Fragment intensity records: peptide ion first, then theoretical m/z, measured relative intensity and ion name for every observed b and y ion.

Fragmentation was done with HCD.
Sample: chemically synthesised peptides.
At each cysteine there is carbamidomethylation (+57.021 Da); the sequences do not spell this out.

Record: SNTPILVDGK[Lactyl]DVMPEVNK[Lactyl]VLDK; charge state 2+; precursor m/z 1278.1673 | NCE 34
147.1128, 9 "y(1)+"
202.0822, 19 "b(2)+"
262.1397, 14 "y(2)+"
303.1299, 21 "b(3)+"
375.2238, 19 "y(3)+"
400.1827, 5 "b(4)+"
474.2922, 12 "y(4)+"
513.2667, 13 "b(5)+"
626.3508, 6 "b(6)+"
674.4083, 19 "y(5)+"
725.4192, 11 "b(7)+"
788.4512, 32 "y(6)+"
887.5197, 13 "y(7)+"
1097.5837, 4 "b(10)+"
1113.6150, 100 "y(9)+"
1234.6512, 5 "y(21)++"
1244.6555, 30 "y(10)+"
1343.7239, 9 "y(11)+"
1458.7509, 23 "y(12)+"
1715.8884, 15 "y(14)+"
1830.9154, 16 "y(15)+"
1929.9838, 5 "y(16)+"

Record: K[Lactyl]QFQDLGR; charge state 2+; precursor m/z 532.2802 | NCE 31
175.1190, 13 "y(1)+"
232.1404, 12 "y(2)+"
329.1819, 36 "b(2)+"
345.2245, 33 "y(3)+"
432.2221, 1 "y(7)++"
460.2514, 12 "y(4)+"
476.2504, 11 "b(3)+"
588.3100, 24 "y(5)+"
604.3090, 1 "b(4)+"
735.3784, 100 "y(6)+"
832.4199, 1 "b(6)+"
863.4370, 20 "y(7)+"

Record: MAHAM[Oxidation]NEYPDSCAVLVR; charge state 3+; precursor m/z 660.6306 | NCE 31
175.1190, 100 "y(1)+"
203.0849, 25 "b(2)+"
274.1874, 13 "y(2)+"
336.6332, 3 "b(6)++"
387.2714, 43 "y(3)+"
401.1545, 14 "b(7)++"
402.7234, 2 "y(7)++"
411.1809, 25 "b(4)+"
486.3398, 41 "y(4)+"
557.3770, 44 "y(5)+"
558.2163, 18 "b(5)+"
632.2421, 9 "b(11)++"
711.8377, 7 "y(12)++"
801.3018, 63 "b(7)+"
964.3652, 18 "b(8)+"
1176.4448, 10 "b(10)+"

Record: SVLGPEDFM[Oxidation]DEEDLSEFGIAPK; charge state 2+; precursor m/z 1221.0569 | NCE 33
147.1128, 35 "y(1)+"
187.1077, 34 "b(2)+"
244.1656, 100 "y(2)+"
315.2027, 65 "y(3)+"
485.3082, 39 "y(5)+"
632.3766, 23 "y(6)+"
848.4512, 27 "y(8)+"
1076.5623, 23 "y(10)+"